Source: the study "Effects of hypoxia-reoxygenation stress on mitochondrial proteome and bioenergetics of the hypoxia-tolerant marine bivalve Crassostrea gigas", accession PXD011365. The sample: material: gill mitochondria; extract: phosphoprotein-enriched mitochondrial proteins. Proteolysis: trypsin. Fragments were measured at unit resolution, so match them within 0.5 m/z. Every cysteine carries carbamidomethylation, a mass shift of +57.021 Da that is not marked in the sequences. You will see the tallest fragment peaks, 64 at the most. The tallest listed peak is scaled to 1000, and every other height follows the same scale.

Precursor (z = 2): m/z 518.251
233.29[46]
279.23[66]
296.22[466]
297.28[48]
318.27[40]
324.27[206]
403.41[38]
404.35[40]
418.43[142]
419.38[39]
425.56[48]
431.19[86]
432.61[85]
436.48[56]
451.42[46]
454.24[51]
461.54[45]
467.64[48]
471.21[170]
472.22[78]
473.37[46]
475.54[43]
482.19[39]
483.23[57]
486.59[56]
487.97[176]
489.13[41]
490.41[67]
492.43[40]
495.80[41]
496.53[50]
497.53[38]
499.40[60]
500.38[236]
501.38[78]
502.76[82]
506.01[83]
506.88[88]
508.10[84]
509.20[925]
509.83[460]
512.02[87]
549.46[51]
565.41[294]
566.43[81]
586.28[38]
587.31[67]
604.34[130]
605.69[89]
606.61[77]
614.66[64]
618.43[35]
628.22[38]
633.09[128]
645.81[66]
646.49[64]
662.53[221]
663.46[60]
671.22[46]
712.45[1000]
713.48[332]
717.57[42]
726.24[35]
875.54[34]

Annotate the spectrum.
418.43,y4+
565.41,y5+
712.45,y6+
875.54,y7+
324.27,b2+
471.21,b3+
618.43,b4+
296.22,a2+
509.20,prec-H2O++
419.38,y4+ isotope
566.43,y5+ isotope
713.48,y6+ isotope

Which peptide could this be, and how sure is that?
1. CYFFSLAK (95%)

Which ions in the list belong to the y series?
y4, y5, y6 and y7.

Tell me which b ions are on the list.
b2, b3 and b4.

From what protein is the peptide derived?
Kynurenine--oxoglutarate transaminase 3 (CGI_10005770, K1PWD7), residues 359 to 366 (other genes whose proteins hold it: 6).